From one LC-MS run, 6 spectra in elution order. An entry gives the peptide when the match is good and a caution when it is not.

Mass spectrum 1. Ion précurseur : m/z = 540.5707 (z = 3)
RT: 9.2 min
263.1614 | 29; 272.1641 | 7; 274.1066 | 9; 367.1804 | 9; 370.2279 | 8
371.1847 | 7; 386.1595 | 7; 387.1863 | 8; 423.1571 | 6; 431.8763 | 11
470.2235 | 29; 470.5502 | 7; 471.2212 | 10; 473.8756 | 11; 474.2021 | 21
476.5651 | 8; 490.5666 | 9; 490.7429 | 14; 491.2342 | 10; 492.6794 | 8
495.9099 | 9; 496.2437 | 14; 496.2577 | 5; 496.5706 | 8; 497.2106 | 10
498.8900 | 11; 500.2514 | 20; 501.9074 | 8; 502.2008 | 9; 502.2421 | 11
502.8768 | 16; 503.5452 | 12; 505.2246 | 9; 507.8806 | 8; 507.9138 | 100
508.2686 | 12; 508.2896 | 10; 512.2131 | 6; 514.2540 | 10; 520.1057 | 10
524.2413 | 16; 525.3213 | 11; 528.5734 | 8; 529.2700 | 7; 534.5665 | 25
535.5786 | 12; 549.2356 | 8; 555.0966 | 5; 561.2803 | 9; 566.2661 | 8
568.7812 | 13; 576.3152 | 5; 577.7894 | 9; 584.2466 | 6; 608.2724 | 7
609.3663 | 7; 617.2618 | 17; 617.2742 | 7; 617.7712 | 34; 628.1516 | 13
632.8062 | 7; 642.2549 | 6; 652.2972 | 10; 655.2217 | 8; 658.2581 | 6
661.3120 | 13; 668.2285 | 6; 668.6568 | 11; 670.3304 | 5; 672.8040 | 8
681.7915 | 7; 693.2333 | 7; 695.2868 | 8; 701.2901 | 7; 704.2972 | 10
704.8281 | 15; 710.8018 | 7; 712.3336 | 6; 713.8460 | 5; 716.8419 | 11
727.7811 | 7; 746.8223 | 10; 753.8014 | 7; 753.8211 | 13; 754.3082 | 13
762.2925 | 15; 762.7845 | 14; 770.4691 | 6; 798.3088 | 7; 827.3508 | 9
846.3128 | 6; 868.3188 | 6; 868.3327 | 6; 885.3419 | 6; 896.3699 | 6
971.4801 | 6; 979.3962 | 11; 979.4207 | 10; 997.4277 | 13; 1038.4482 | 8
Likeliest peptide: LSGEHSESST[+79.9663]PRPR
Est. probability: 0.65
Could also be: LSGEHSESS[+79.9663]TPRPR - 0.25; LSGEHSES[+79.9663]STPRPR - 0.05
Peak annotations, taking the likeliest candidate: 525.3213 is y(4), 263.1614 is y(4)²⁺, 505.2246 is y(8)²⁺, 617.2742 is y(10)²⁺, 681.7915 is y(11)²⁺, 753.8211 is y(13)²⁺, 387.1863 is b(4), 524.2413 is b(5), 827.3508 is b(8), 508.2896 is y(4)-NH3, 608.2724 is y(10)-H2O²⁺, 632.8062 is y(11)-H3PO4²⁺, 661.3120 is y(12)-H3PO4²⁺, 701.2901 is y(12)-H2O²⁺, 704.8281 is y(13)-H3PO4²⁺, 896.3699 is b(9)-H2O, 997.4277 is b(10)-H3PO4, 507.9138 is parent-H3PO4³⁺, 534.5665 is parent-H2O³⁺

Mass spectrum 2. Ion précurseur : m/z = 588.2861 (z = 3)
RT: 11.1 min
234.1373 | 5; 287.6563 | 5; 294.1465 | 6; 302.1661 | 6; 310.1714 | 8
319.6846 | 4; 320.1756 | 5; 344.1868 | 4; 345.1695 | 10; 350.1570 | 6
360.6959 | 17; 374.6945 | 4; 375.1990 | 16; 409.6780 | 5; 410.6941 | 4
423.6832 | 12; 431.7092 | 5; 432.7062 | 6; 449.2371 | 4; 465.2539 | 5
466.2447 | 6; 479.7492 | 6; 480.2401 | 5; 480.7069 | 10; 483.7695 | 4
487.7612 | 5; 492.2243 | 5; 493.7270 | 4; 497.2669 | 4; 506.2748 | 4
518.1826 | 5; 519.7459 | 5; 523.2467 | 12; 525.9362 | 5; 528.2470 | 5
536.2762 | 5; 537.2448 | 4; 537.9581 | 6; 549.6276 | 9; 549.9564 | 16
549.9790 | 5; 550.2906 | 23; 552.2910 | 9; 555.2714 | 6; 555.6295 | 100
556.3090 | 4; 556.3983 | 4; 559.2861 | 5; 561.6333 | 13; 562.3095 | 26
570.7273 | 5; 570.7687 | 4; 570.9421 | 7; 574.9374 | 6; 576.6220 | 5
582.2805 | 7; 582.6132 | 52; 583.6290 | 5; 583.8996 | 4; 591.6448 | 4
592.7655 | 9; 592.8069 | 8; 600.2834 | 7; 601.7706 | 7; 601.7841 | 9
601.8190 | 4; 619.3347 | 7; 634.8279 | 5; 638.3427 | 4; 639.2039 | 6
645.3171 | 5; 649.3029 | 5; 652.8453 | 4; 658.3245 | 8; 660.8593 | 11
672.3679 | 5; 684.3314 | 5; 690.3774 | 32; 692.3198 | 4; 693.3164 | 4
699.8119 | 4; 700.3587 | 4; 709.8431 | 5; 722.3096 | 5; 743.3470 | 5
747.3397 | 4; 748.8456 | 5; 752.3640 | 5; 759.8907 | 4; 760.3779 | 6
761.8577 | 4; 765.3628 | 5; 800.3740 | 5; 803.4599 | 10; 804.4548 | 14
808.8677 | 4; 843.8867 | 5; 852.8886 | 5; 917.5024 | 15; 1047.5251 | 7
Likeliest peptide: RKNT[+79.9663]HENIQLSQSK
Est. probability: 0.99
Peak annotations: 449.2371 is y(4), 562.3095 is y(5), 690.3774 is y(6), 803.4599 is y(7), 917.5024 is y(8), 423.6832 is b(6)²⁺, 480.7069 is b(7)²⁺, 537.2448 is b(8)²⁺, 765.3628 is b(12)²⁺, 808.8677 is b(13)²⁺, 344.1868 is y(3)-H2O, 672.3679 is y(6)-H2O, 619.3347 is b(5)-H3PO4, 310.1714 is b(5)-H3PO4²⁺, 350.1570 is b(5)-H2O²⁺, 374.6945 is b(6)-H3PO4²⁺, 431.7092 is b(7)-H3PO4²⁺, 528.2470 is b(8)-H2O²⁺, 552.2910 is b(9)-H3PO4²⁺, 592.7655 is b(9)-NH3²⁺, 649.3029 is b(10)-NH3²⁺, 692.3198 is b(11)-H2O²⁺, 759.8907 is b(13)-H3PO4²⁺, 800.3740 is b(13)-NH3²⁺, 555.6295 is parent-H3PO4³⁺, 582.2805 is parent-H2O³⁺, 582.6132 is parent-NH3³⁺

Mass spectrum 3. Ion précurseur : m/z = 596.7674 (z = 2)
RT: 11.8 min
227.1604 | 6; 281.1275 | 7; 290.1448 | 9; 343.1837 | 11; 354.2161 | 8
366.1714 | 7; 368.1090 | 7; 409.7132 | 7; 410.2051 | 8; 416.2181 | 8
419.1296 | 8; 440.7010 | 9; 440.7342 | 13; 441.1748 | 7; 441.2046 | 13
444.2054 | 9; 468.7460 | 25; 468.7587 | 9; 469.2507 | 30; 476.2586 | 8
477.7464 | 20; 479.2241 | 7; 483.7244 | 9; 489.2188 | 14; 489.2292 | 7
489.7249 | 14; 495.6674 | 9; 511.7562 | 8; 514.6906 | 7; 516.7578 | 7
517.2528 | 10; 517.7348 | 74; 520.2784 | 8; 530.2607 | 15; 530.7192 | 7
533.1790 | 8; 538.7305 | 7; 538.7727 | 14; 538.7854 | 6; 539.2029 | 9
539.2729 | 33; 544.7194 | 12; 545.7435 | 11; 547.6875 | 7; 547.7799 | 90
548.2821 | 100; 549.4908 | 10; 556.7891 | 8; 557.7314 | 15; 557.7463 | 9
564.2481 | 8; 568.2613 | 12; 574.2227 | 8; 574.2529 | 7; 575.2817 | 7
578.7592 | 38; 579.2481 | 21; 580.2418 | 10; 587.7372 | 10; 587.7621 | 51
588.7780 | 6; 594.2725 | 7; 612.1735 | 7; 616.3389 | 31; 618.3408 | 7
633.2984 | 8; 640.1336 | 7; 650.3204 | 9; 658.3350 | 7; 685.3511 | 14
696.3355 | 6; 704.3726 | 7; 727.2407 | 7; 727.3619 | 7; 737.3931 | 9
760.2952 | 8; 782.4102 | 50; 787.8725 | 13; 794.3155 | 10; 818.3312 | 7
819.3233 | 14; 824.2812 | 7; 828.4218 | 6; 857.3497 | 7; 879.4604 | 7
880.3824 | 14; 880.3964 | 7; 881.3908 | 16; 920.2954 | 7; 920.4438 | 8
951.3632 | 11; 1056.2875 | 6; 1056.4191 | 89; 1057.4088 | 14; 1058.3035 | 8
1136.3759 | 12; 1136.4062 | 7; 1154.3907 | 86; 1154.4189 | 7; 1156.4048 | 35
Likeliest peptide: GTGPPS[+79.9663]PTKDR
Est. probability: 0.99
Peak annotations: 290.1448 is y(2), 616.3389 is y(5), 880.3964 is y(7), 440.7010 is y(7)²⁺, 489.2292 is y(8)²⁺, 517.7348 is y(9)²⁺, 568.2613 is y(10)²⁺, 410.2051 is b(5), 685.3511 is y(6)-H3PO4, 343.1837 is y(6)-H3PO4²⁺, 782.4102 is y(7)-H3PO4, 879.4604 is y(8)-H3PO4, 468.7460 is y(9)-H3PO4²⁺, 479.2241 is b(6)-H3PO4, 920.4438 is b(10)-H3PO4, 547.7799 is parent-H3PO4²⁺, 587.7621 is parent-H2O²⁺, 469.2507 is y(9)-H3PO4²⁺ iso1, 548.2821 is parent-H3PO4²⁺ iso1

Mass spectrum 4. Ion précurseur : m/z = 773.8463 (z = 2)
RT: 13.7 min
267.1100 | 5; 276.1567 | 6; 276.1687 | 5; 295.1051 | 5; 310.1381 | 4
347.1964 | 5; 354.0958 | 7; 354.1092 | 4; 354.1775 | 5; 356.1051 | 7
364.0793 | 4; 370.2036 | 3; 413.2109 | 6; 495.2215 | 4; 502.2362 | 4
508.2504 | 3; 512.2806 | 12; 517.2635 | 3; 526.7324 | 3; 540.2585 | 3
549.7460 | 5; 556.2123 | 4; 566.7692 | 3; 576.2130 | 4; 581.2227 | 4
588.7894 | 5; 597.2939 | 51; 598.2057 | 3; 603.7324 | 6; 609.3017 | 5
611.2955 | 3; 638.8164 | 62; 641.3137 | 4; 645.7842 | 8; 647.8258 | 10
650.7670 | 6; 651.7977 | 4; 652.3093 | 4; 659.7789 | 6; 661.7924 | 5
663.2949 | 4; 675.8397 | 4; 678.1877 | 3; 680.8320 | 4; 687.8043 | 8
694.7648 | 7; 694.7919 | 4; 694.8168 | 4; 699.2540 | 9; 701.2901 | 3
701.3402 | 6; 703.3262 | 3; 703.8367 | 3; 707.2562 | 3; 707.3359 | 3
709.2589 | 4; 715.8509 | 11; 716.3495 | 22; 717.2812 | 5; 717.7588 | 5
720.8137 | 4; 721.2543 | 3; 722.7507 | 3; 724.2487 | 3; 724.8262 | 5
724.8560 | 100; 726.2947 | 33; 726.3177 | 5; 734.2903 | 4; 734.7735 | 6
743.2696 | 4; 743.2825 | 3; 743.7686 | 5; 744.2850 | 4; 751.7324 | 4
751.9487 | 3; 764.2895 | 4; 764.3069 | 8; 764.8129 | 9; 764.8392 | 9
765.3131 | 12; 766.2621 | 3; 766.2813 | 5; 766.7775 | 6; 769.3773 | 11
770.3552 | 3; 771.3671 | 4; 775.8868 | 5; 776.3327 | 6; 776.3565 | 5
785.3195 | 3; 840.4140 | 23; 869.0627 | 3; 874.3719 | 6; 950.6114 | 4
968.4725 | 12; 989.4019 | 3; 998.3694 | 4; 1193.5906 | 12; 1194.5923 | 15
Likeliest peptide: TAT[+79.9663]PQQAQEVHEK
Est. probability: 0.95
Peak annotations: 276.1567 is y(2), 413.2109 is y(3), 512.2806 is y(4), 641.3137 is y(5), 769.3773 is y(6), 840.4140 is y(7), 968.4725 is y(8), 1193.5906 is y(10), 597.2939 is y(10)²⁺, 687.8043 is y(11)²⁺, 354.1092 is b(3), 540.2585 is y(9)-NH3²⁺, 588.7894 is y(10)-NH3²⁺, 638.8164 is y(11)-H3PO4²⁺, 609.3017 is b(6)-H3PO4, 651.7977 is b(12)-H3PO4²⁺, 724.8560 is parent-H3PO4²⁺, 764.8392 is parent-H2O²⁺, 354.1775 is int(PQQ), 1194.5923 is y(10) iso1

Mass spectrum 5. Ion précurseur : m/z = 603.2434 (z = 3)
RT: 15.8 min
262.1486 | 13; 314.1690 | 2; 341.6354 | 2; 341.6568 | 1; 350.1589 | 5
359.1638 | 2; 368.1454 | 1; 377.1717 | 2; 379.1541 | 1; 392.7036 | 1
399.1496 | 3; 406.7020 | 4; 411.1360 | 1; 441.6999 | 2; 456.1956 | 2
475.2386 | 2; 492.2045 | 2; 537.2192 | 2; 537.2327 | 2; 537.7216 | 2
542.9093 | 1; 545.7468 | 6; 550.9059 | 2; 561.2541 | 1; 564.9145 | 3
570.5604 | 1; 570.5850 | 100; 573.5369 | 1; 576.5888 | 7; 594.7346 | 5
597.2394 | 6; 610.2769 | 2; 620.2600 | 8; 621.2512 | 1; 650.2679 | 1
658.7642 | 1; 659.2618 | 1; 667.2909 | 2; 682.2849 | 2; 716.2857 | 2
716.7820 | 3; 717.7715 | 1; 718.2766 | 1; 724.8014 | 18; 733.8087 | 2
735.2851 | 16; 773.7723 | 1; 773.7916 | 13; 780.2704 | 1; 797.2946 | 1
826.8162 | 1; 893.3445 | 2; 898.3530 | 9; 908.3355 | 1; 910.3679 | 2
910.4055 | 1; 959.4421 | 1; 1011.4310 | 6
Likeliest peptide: SRS[+79.9663]RDDLYDQDDSR
Est. probability: 0.85
Could also be: S[+79.9663]RSRDDLYDQDDSR - 0.15
Peak annotations, taking the likeliest candidate: 262.1486 is y(2), 377.1717 is y(3), 492.2045 is y(4), 620.2600 is y(5), 735.2851 is y(6), 368.1454 is y(6)²⁺, 898.3530 is y(7), 1011.4310 is y(8), 621.2512 is y(10)²⁺, 411.1360 is b(3), 341.6354 is b(5)²⁺, 797.2946 is b(6), 399.1496 is b(6)²⁺, 910.3679 is b(7), 537.2192 is b(8)²⁺, 594.7346 is b(9)²⁺, 658.7642 is b(10)²⁺, 716.2857 is b(11)²⁺, 773.7916 is b(12)²⁺, 359.1638 is y(3)-H2O, 718.2766 is y(6)-NH3, 733.8087 is y(12)-H3PO4²⁺, 780.2704 is b(6)-NH3, 350.1589 is b(6)-H3PO4²⁺, 893.3445 is b(7)-NH3, 406.7020 is b(7)-H3PO4²⁺, 545.7468 is b(9)-H3PO4²⁺, 667.2909 is b(11)-H3PO4²⁺, 724.8014 is b(12)-H3PO4²⁺, 570.5850 is parent-H3PO4³⁺, 597.2394 is parent-H2O³⁺, 537.7216 is b(8)²⁺ iso1, 659.2618 is b(10)²⁺ iso1, 716.7820 is b(11)²⁺ iso1

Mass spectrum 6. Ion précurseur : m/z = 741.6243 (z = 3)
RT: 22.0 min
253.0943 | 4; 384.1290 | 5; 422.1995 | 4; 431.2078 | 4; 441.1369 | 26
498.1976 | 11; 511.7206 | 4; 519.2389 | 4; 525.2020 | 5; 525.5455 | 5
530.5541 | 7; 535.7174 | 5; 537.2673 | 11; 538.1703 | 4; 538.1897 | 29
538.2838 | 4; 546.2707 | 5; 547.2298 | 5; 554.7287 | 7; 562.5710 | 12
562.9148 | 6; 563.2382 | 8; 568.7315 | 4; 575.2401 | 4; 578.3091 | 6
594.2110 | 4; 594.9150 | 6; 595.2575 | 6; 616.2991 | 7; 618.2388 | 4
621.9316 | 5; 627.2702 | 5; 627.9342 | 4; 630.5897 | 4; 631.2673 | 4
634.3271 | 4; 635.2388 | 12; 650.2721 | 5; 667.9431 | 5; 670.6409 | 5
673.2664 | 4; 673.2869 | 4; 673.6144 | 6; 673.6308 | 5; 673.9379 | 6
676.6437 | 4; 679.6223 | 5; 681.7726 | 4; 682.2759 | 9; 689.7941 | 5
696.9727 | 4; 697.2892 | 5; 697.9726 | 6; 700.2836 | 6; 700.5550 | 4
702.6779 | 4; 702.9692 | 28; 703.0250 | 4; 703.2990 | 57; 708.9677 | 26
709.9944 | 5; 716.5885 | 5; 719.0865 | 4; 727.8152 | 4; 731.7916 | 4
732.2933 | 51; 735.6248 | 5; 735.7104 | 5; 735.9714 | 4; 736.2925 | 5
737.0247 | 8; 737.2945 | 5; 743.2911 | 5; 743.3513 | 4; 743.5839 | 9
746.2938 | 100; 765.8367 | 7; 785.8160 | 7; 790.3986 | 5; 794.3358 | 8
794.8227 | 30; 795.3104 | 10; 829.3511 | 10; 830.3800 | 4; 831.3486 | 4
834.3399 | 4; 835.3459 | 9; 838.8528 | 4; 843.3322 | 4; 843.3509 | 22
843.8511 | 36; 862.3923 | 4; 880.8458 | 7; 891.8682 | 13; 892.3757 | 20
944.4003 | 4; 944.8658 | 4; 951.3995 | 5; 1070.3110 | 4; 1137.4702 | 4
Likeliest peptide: DHMNASAQGHSPEEPPPPS[+79.9663]SA
Est. probability: 0.45
Could also be: DHMNASAQGHSPEEPPPPSS[+79.9663]A - 0.45
Peak annotations, taking the likeliest candidate: 441.1369 is y(4), 538.1897 is y(5), 635.2388 is y(6), 732.2933 is y(7), 253.0943 is b(2), 384.1290 is b(3), 568.7315 is b(11)²⁺, 681.7726 is b(13)²⁺, 746.2938 is b(14)²⁺, 794.8227 is b(15)²⁺, 843.3509 is b(16)²⁺, 891.8682 is b(17)²⁺, 537.2673 is y(6)-H3PO4, 634.3271 is y(7)-H3PO4, 843.3322 is y(8)-H2O, 673.2664 is b(13)-NH3²⁺, 737.2945 is b(14)-H2O²⁺, 785.8160 is b(15)-H2O²⁺, 834.3399 is b(16)-H2O²⁺, 708.9677 is parent-H3PO4³⁺, 735.6248 is parent-H2O³⁺, 843.8511 is b(16)²⁺ iso1, 892.3757 is b(17)²⁺ iso1

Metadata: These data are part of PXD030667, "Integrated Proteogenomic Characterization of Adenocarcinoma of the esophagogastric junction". Sample species: Homo sapiens. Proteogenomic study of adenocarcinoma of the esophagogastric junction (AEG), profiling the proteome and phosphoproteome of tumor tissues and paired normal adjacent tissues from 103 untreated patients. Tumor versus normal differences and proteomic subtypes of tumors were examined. The protease used was trypsin. Tandem mass spectra were obtained on autoflex.